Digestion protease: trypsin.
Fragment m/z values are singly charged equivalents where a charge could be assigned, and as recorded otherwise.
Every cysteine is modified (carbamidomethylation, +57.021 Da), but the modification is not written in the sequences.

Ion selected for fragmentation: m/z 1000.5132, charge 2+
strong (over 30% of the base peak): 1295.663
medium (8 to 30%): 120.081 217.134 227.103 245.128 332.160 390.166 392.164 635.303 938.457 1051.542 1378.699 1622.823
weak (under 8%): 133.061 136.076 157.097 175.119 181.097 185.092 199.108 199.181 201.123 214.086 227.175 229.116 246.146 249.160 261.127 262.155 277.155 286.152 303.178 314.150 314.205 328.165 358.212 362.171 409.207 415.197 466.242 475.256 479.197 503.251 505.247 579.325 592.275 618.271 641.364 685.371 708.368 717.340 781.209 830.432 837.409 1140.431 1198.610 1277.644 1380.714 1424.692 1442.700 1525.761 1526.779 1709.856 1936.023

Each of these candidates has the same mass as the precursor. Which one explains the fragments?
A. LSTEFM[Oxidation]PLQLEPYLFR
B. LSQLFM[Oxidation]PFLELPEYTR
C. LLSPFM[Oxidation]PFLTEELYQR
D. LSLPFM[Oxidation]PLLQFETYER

Pick C, LLSPFM[Oxidation]PFLTEELYQR. Count of matched b and y ions: 2 for A, 2 for B, 13 for C and 6 for D.

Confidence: secure
Annotation:
* 120.08 = Imm-F
* 136.08 = Imm-Y
* 157.10 = int(SP-CO)
* 175.12 = y(1)+
* 185.09 = int(SP)
* 199.18 = a(2)+
* 201.12 = int(LS)
* 217.13 = int(PF-CO)
* 227.18 = b(2)+
* 245.13 = int(PF)
* 249.16 = int(LY-CO)
* 277.16 = int(LY)
* 286.15 = y(2)-NH3+
* 303.18 = y(2)+
* 314.15 = int(SPF-H2O)
* 314.21 = b(3)+
* 332.16 = int(SPF)
* 358.21 = int(PFL)
* 392.16 = int(PFM[Oxidation])
* 466.24 = y(3)+
* 479.20 = int(SPFM[Oxidation])
* 505.25 = int(M[Oxidation]PFL)
* 579.33 = y(4)+
* 641.36 = b(6)-CH4SO+
* 708.37 = y(5)+
* 837.41 = y(6)+
* 938.46 = y(7)+
* 1051.54 = y(8)+
* 1198.61 = y(9)+
* 1277.64 = y(10)-H2O+
* 1295.66 = y(10)+
* 1378.70 = y(11)-CH4SO+
* 1424.69 = y(11)-H2O+
* 1442.70 = y(11)+
* 1525.76 = y(12)-CH4SO+
* 1622.82 = y(13)-CH4SO+
* 1709.86 = y(14)-CH4SO+